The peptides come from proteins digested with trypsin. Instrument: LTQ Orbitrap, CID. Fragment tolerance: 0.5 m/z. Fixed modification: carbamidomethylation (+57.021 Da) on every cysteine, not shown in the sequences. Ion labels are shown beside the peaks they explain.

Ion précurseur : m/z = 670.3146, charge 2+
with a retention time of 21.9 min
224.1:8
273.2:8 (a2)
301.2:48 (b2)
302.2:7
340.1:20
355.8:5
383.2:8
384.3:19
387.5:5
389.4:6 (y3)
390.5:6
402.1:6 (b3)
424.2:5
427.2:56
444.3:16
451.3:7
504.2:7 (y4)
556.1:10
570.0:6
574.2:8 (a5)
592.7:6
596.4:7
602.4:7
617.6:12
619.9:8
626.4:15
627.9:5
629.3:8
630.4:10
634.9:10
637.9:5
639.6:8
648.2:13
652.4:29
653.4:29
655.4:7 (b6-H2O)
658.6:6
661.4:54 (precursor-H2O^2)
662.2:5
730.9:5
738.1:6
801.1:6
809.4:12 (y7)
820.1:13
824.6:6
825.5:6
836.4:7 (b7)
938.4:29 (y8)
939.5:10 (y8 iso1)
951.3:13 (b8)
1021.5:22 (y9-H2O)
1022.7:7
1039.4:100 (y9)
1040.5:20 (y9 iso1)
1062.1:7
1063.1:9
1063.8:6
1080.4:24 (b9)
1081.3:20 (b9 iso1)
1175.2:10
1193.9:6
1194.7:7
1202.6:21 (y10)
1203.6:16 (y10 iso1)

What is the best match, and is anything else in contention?
HYTEAAYDEIK (99%)

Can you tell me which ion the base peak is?
The annotation at m/z 1039.4 is y9, which stands for the last 9 residues (TEAAYDEIK), charge 1+.